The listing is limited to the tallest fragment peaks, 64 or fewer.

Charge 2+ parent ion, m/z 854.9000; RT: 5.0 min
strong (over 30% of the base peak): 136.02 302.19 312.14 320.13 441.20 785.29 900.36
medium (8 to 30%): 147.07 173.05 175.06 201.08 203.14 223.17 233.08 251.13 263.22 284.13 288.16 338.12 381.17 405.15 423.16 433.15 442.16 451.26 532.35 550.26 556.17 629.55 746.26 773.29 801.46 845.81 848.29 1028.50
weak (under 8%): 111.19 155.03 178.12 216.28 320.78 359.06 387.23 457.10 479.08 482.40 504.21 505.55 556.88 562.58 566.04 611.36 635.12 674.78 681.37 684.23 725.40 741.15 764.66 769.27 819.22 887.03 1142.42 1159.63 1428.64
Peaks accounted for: y1 175.06, y2 312.14, y3 441.20, y4 556.17, y5 684.23, y6 785.29, y7 900.36, y8 1028.50, y9 1159.63, y13^2+ 773.29, b2 251.13, b3 338.12, b4 451.26, b5 550.26, b6 681.37, y9-NH3 1142.42, b2-H2O 233.08, b3-H2O 320.13, b4-H2O 433.15, b5-H2O 532.35, a2 223.17, a4 or y3-H2O 423.16, parent-H2O^2+ 845.81
Suggested sequence: YSSIVMQDTKDEHR (99%)
Formula: C71H113N21O26S; Cleavages seen: 13 of 13; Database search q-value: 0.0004; Measured neutral mass: 1707.785 Da; Order not shown by the fragments: none

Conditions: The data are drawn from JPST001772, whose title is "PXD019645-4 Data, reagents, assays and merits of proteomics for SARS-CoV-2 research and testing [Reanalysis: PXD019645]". The proteins underwent trypsin digestion. Mass spectrometer used: Orbitrap Fusion Lumos. Fragments were measured at unit resolution, so match them within 0.5 m/z.